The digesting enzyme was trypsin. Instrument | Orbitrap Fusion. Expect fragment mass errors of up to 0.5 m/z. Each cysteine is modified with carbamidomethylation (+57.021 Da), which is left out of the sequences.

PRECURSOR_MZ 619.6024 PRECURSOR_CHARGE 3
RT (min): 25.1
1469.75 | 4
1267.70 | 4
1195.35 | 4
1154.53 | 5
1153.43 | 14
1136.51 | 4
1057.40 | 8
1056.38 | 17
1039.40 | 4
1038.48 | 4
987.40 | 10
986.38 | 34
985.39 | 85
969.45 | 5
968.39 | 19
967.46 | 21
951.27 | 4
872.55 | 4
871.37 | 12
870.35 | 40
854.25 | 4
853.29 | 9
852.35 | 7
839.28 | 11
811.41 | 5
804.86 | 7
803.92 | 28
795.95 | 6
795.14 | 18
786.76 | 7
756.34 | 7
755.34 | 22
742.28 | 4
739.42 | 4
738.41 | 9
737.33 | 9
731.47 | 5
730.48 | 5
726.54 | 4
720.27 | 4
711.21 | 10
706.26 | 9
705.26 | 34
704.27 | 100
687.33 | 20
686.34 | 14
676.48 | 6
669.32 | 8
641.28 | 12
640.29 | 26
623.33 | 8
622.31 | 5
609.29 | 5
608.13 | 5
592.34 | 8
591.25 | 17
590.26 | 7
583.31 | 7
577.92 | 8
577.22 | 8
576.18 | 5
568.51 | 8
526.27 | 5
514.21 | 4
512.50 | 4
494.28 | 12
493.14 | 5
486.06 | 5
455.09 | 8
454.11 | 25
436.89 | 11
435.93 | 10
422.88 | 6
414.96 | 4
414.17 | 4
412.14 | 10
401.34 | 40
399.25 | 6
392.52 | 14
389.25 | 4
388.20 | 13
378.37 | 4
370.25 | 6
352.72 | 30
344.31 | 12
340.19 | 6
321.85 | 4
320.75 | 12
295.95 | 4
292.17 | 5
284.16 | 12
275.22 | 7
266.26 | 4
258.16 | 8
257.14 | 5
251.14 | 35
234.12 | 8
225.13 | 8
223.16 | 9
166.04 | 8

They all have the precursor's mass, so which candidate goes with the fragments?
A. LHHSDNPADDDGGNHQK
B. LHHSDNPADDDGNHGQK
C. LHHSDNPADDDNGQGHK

Option: A; peptide: LHHSDNPADDDGGNHQK.

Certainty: 0.99
Peak assignments: 223.16: a2; 234.12: b2-NH3; 251.14: b2; 257.14: y2-H2O; 258.16: y2-NH3; 275.22: y2; 292.17: y5++; 320.75: y6++; 352.72: b6++; 370.25: b3-H2O; 388.20: b3; 389.25: b3 isotope; 401.34: b7++; 412.14: y3; 435.93: y8++; 436.89: b8++; 493.14: y9++; 494.28: b9++; 526.27: y4; 577.22: y11++; 583.31: y5; 590.26: b5; 609.29: b11++; 622.31: y6-H2O; 623.33: y6-NH3; 640.29: y6; 641.28: y6 isotope; 686.34: b6-H2O; 687.33: b6-NH3; 704.27: b6; 705.26: b6 isotope; 737.33: y7-H2O; 755.34: y7; 756.34: y7 isotope; 803.92: y15++; 852.35: y8-H2O; 853.29: y8-NH3; 854.25: y8-NH3 isotope; 870.35: y8; 871.37: y8 isotope; 985.39: y9; 986.38: y9 isotope; 1039.40: y10-NH3; 1056.38: y10; 1057.40: y10 isotope; 1153.43: y11; 1154.53: y11 isotope